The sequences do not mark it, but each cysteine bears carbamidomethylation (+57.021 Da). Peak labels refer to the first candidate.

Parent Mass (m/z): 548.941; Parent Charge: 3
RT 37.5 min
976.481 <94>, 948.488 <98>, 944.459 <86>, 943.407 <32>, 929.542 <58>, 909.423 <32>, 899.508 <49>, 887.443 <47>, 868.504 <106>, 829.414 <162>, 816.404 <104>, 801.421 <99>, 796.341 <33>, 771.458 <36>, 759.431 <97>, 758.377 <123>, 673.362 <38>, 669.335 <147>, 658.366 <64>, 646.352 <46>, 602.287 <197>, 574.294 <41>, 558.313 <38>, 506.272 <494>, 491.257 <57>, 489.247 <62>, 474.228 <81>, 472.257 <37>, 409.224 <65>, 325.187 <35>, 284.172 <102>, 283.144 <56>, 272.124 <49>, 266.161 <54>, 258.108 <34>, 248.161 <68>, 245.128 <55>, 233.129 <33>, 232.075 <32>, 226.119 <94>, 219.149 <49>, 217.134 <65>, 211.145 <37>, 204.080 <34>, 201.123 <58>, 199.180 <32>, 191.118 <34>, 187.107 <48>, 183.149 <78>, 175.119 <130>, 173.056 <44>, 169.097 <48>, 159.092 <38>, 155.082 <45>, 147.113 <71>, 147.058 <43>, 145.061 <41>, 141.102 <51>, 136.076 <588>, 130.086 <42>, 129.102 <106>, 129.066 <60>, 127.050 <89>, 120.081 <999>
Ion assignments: 175.119: y1 +R, 409.224: y3 +FS, 506.272: y4 +P, 669.335: y5 +Y, 816.404: y6 +F, 887.443: y7 +A, 944.459: y8 +G, 474.228: b3 +RWM, 602.287: b4 +Q, 758.377: b6 +VG, 829.414: b7 +A, 976.481: b8 +F, 245.128: y2-NH3, 489.247: y4-NH3, 574.294: a4, 801.421: a7, 948.488: a8, 129.066: internal GA, 120.081: F immonium, 136.076: Y immonium, 159.092: W immonium
Top candidate: RWMQVGAFYPFSR
Certainty: 99%
Also possible: none
PTMs: none
Theoretical neutral mass: 1643.8031 Da
Share of listed intensity explained: 62%
Bonds covered: 9 of 12
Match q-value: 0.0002
Residues whose order the peaks leave open: R1-M3, F11-S12

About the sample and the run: Species of origin: Gallus gallus. Recorded for this sample: material: enrichment culture cell pellet from caecal digesta; treatment: 13C-labelled myo-inositol, 1 mM; dose: 1 mM; time: 8 hour incubation; medium: anaerobic minimal medium, 39 °C. Peptides were produced with trypsin as the protease. Note that the data were acquired on Q Exactive HF with HCD fragmentation.